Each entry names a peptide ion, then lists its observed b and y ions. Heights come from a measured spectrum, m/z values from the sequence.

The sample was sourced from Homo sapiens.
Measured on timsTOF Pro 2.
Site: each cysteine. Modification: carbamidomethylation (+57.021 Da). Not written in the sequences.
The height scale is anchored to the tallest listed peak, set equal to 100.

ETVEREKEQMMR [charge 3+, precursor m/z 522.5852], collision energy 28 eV
437.200 (27) <y_3>
565.258 (55) <y_4>
618.795 (84) <y_9^2+>
668.329 (60) <y_10^2+>
718.853 (100) <y_11^2+>
744.352 (37) <b_6>
822.396 (37) <y_6>
872.447 (69) <b_7>
1129.548 (5) <b_9>

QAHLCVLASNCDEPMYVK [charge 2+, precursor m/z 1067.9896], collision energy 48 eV
337.162 (92) <b_3>
409.245 (99) <y_3>
450.246 (60) <b_4>
540.285 (69) <y_4>
637.338 (67) <y_5>
709.345 (57) <b_6>
766.380 (40) <y_6>
822.429 (72) <b_7>
881.407 (49) <y_7>
893.466 (52) <b_8>
1155.481 (100) <y_9>
1242.513 (95) <y_10>
1313.550 (94) <y_11>
1525.703 (81) <y_13>

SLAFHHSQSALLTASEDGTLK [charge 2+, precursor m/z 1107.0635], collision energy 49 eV
272.160 (68) <b_3>
418.266 (68) <y_4>
556.288 (58) <b_5>
662.336 (82) <y_6>
693.347 (100) <b_6>
749.368 (75) <y_7>
908.437 (23) <b_8>
995.469 (40) <b_9>

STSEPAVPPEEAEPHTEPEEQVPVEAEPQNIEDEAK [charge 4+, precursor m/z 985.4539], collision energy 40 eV
405.162 (100) <b_4>
502.214 (66) <b_5>
672.320 (72) <b_7>
784.876 (74) <y_14^2+>
943.426 (71) <b_18^2+>
946.448 (24) <y_8>
1043.500 (69) <y_9>
1136.498 (82) <b_21^2+>
1172.543 (86) <y_10>
1186.032 (44) <b_22^2+>
1568.744 (24) <y_14>

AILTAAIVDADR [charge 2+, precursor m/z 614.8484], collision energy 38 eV
470.297 (25) <b_5>
575.278 (48) <y_5>
688.362 (24) <y_6>
759.400 (70) <y_7>
830.437 (100) <y_8>
931.484 (76) <y_9>
1044.568 (39) <y_10>

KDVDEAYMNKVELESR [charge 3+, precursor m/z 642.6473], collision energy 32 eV
244.129 (42) <b_2>
262.151 (34) <y_2>
391.194 (51) <y_3>
458.225 (27) <b_4>
504.278 (57) <y_4>
553.287 (28) <y_9^2+>
587.267 (42) <b_5>
633.320 (56) <y_5>
647.311 (53) <b_11^2+>
658.304 (32) <b_6>
670.337 (32) <y_11^2+>
732.389 (60) <y_6>
734.859 (46) <y_12^2+>
821.368 (48) <b_7>
832.895 (49) <b_14^2+>
841.906 (100) <y_14^2+>
860.484 (38) <y_7>
876.411 (24) <b_15^2+>
899.420 (36) <y_15^2+>
952.408 (41) <b_8>
974.527 (17) <y_8>
1066.451 (17) <b_9>
1105.567 (39) <y_9>

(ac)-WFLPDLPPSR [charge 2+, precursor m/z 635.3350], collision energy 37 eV
229.097 (41) <b_1>
262.151 (33) <y_2>
376.166 (100) <b_2>
489.250 (57) <b_3>
684.367 (22) <y_6>
781.420 (77) <y_7>
894.504 (41) <y_8>
911.466 (27) <b_7>
1041.573 (63) <y_9>

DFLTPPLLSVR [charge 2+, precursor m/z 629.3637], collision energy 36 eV
263.103 (10) <b_2>
361.219 (8) <y_3>
376.187 (13) <b_3>
474.303 (5) <y_4>
477.234 (15) <b_4>
574.287 (9) <b_5>
587.388 (4) <y_5>
684.440 (37) <y_6>
781.493 (100) <y_7>
784.424 (5) <b_7>
882.541 (23) <y_8>
995.625 (18) <y_9>

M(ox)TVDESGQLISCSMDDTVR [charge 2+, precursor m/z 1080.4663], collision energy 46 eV
348.159 (44) <b_3>
375.235 (20) <y_3>
463.186 (82) <b_4>
490.262 (28) <y_4>
592.228 (45) <b_5>
605.289 (45) <y_5>
679.260 (30) <b_6>
736.282 (57) <b_7>
736.329 (27) <y_6>
823.361 (25) <y_7>
864.340 (35) <b_8>
977.424 (90) <b_9>
983.392 (51) <y_8>
1070.424 (100) <y_9>
1090.509 (26) <b_10>
1177.541 (48) <b_11>
1183.508 (30) <y_10>
1296.592 (29) <y_11>
1337.571 (21) <b_12>

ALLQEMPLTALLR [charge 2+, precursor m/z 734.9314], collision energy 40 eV
288.203 (9) <y_2>
298.213 (18) <b_3>
401.287 (8) <y_3>
426.271 (3) <b_4>
472.324 (8) <y_4>
555.314 (32) <b_5>
573.372 (16) <y_5>
686.354 (15) <b_6>
686.456 (12) <y_6>
783.407 (2) <b_7>
783.509 (100) <y_7>
896.491 (7) <b_8>
914.549 (67) <y_8>
997.539 (7) <b_9>
1043.592 (43) <y_9>
1171.650 (13) <y_10>
1284.734 (3) <y_11>
1397.818 (1) <y_12>